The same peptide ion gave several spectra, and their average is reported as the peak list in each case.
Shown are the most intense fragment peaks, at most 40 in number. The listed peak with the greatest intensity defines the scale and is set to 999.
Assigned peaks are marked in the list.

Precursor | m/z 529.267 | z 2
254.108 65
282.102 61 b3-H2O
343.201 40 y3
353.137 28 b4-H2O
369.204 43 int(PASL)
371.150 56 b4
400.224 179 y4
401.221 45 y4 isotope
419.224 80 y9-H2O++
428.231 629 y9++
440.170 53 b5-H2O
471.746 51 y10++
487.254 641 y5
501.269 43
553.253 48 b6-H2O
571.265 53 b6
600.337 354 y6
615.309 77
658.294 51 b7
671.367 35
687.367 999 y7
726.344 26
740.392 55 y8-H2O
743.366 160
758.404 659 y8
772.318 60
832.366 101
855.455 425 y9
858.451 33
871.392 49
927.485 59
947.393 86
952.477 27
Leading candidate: DSPASLSGPAR
Confidence: 99%
Runners-up: -
Modifications: none
Chemical formula: C43H72N14O17

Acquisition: Origin (species): Zea mays. Fragmentation: CID.